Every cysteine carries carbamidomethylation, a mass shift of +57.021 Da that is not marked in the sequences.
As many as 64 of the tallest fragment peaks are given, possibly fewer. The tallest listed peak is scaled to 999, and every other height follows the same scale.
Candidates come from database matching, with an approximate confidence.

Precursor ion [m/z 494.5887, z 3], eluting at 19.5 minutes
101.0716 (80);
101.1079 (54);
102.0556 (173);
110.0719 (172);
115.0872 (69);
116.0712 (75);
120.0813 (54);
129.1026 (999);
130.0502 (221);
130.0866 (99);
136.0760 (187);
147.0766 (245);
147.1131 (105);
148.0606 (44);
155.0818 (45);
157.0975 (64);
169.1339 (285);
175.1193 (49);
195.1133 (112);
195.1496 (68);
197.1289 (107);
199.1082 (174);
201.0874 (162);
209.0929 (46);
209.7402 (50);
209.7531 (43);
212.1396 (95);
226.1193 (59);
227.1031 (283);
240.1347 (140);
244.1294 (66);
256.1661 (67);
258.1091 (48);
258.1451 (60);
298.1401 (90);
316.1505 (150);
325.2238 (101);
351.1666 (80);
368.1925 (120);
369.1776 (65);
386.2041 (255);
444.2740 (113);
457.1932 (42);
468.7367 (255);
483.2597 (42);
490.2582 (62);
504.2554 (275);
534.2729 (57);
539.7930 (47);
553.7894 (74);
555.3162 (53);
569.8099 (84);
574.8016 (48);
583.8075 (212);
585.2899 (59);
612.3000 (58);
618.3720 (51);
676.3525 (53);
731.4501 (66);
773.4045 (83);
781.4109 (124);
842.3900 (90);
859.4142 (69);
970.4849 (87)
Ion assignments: 316.1505: y3 | 258.1451: b2 | 386.2041: b3 | 483.2597: b4 | 612.3000: b5 | 842.3900: b7 | 970.4849: b8 | 534.2729: b9 2+ | 583.8075: b10 2+ | 201.0874: y2-H2O | 298.1401: y3-H2O | 240.1347: b2-H2O | 368.1925: b3-H2O | 369.1776: b3-NH3 | 574.8016: b10-H2O 2+ | 101.1079: a1 | 325.2238: internal KPV | 457.1932: internal PETE | 585.2899: internal PETEK | 101.0716: Q immonium | 102.0556: E immonium
Hits:
* KEQPETEKPVPEA (prob. 99%)
Formula: C64H104N16O24; Monoisotopic mass: 1480.7409 Da; Bonds covered: 8 of 12; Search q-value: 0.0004; Source protein: Uncharacterized protein (BOX15_Mlig010688g1, A0A267DVS2); Position in protein: 114-126; Organism: Macrostomum lignano

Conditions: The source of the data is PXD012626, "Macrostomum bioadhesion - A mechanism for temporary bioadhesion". This one is from Macrostomum lignano. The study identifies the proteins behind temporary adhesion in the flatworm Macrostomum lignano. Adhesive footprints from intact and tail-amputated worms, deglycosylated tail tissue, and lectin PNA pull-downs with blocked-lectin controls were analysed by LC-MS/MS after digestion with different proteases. Proteolytic enzyme: Lys-N. Tandem mass spectra were obtained on Q Exactive by means of HCD fragmentation.